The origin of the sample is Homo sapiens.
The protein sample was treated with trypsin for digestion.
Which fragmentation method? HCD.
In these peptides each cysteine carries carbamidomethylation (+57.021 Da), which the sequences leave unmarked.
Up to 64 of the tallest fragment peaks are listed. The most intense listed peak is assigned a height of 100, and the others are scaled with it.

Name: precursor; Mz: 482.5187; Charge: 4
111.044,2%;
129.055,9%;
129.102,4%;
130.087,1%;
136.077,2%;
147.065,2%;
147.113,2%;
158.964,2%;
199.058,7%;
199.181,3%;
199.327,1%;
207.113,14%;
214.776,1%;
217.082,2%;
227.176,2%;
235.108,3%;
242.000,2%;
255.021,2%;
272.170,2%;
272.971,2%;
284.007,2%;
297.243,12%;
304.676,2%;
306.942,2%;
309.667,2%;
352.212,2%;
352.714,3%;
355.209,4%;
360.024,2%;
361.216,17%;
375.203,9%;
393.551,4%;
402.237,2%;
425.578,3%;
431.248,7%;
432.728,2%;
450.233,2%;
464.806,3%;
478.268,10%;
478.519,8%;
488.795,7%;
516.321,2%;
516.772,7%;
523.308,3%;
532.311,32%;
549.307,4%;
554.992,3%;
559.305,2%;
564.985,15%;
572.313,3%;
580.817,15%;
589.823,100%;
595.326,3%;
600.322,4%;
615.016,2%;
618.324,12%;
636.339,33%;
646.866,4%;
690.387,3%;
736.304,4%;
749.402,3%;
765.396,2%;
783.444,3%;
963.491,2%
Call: SFKVSSIDSSEQKKTKK
Confidence: 0.90
Error: +1.8 ppm
Matched intensity: 67%
Protein match: Rho GTPase-activating protein 12 (ARHGAP12, Q8IWW6)
Location: 612-628
Protein's organism: Homo sapiens
Annotation:
111.044,2% = n/a;
129.055,9% = n/a;
129.102,4% = y1-H2O;
130.087,1% = y1-NH3;
136.077,2% = n/a;
147.065,2% = n/a;
147.113,2% = y1;
158.964,2% = n/a;
199.058,7% = n/a;
199.181,3% = n/a;
199.327,1% = n/a;
207.113,14% = a2;
214.776,1% = n/a;
217.082,2% = int SE;
227.176,2% = n/a;
235.108,3% = b2;
242.000,2% = n/a;
255.021,2% = n/a;
272.170,2% = n/a;
272.971,2% = n/a;
284.007,2% = n/a;
297.243,12% = n/a;
304.676,2% = n/a;
306.942,2% = n/a;
309.667,2% = b6-H2O²⁺;
352.212,2% = n/a;
352.714,3% = n/a;
355.209,4% = y9³⁺;
360.024,2% = n/a;
361.216,17% = n/a;
375.203,9% = n/a;
393.551,4% = y10³⁺;
402.237,2% = int KVSS;
425.578,3% = n/a;
431.248,7% = y11³⁺;
432.728,2% = b8²⁺;
450.233,2% = n/a;
464.806,3% = n/a;
478.268,10% = p-NH3⁴⁺;
478.519,8% = p-NH3⁴⁺ 13C;
488.795,7% = y8²⁺;
516.321,2% = n/a;
516.772,7% = n/a;
523.308,3% = y9-H2O²⁺;
532.311,32% = y9²⁺;
549.307,4% = b5;
554.992,3% = n/a;
559.305,2% = n/a;
564.985,15% = y15³⁺;
572.313,3% = n/a;
580.817,15% = y10-H2O²⁺;
589.823,100% = y10²⁺;
595.326,3% = n/a;
600.322,4% = n/a;
615.016,2% = n/a;
618.324,12% = b6-H2O;
636.339,33% = b6;
646.866,4% = n/a;
690.387,3% = n/a;
736.304,4% = n/a;
749.402,3% = n/a;
765.396,2% = n/a;
783.444,3% = n/a;
963.491,2% = n/a